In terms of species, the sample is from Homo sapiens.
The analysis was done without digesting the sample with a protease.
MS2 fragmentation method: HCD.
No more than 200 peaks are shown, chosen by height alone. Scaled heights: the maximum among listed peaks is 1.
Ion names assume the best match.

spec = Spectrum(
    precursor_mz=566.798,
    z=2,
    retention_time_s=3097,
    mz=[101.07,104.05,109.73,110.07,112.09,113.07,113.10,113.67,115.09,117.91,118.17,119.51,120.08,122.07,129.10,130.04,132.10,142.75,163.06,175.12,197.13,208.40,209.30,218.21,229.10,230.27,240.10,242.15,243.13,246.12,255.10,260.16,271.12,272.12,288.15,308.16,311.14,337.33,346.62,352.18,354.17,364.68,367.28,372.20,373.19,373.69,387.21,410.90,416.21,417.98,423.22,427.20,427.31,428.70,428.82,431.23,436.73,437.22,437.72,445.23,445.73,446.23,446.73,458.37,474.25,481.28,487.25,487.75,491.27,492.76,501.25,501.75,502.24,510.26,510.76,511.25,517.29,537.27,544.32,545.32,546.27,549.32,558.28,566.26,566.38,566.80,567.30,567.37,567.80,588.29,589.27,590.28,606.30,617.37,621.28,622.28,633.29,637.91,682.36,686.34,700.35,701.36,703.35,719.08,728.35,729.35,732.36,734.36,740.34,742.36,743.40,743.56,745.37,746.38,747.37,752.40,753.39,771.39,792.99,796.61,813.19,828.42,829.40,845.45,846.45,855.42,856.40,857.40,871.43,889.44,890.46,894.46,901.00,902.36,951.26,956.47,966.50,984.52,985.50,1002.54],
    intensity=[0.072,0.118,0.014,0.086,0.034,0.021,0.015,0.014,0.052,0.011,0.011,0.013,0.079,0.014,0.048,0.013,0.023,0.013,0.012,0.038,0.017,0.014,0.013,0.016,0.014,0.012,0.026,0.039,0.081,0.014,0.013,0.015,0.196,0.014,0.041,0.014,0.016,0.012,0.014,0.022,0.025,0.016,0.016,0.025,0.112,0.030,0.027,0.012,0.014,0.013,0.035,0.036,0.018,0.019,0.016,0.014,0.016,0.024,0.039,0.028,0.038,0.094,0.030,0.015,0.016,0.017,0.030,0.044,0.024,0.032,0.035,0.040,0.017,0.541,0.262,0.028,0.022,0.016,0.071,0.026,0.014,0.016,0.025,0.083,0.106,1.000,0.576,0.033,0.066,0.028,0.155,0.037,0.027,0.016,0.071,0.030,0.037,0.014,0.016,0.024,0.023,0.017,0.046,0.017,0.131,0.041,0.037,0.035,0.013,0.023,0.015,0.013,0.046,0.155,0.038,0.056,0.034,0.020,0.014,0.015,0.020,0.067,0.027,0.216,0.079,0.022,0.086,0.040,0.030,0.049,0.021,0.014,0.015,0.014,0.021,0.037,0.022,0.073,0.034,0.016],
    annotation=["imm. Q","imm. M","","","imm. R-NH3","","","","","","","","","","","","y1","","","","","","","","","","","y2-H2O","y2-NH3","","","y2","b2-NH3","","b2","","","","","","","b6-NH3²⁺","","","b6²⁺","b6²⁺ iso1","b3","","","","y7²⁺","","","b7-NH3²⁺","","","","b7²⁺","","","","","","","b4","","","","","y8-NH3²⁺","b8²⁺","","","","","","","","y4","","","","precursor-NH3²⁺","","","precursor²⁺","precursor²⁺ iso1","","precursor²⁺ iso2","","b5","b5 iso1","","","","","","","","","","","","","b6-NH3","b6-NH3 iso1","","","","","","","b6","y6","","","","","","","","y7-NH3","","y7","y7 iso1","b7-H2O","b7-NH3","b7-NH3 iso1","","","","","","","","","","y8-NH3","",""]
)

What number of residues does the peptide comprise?
The peptide has 9 residues.

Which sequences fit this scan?
MRVSDRQQL, confident, 99%

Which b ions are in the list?
b2, b3, b4, b5, b6, b7 and b8.

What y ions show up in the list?
y1, y2, y4, y6 and y7.

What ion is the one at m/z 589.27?
mz=589.27; ion=b5; description=the first 5 residues (MRVSD), charge 1+

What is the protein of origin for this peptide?
Activating transcription factor 7-interacting protein 1 (ATF7IP, Q6VMQ6), residues 18 to 26.